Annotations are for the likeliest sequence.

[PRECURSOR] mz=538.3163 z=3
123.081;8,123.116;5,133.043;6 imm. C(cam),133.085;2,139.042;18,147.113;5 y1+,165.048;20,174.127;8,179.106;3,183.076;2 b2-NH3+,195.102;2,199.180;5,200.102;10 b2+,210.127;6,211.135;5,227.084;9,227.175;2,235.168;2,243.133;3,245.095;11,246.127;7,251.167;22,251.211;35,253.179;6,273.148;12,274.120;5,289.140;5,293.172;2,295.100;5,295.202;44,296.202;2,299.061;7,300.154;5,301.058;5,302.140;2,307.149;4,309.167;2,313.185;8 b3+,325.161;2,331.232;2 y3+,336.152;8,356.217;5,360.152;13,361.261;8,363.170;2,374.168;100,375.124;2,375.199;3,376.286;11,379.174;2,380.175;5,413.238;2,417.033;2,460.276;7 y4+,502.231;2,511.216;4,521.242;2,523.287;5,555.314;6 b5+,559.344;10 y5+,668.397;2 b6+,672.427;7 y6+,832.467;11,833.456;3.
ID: AQIIELLC(+57.02)IVEALK
Est. probability: 0.90
Monoisotopic mass: 1611.9270 Da
Error: +0.1 ppm
Intensity explained: 12%
Bonds covered: 9 of 13
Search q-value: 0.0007
Taxon: Homo sapiens
Neutral mass: 1611.927 Da
Stretches of unproven order: A1-Q2, I4-E5, L7-C8, A12-L13

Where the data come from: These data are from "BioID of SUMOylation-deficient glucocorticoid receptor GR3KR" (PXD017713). Taxon: Homo sapiens. Sample conditions: strain: Flp-In 293 T-REx; material: cells; genotype: BirA*-GR3KR SUMOylation-deficient glucocorticoid receptor (K277,293,703R), tetracycline-inducible; treatment: vehicle (ethanol); time: 6 h; extract: Strep-Tactin biotin pull-down. The protease here was trypsin. Instrument: LTQ Orbitrap Elite (fragmentation by HCD).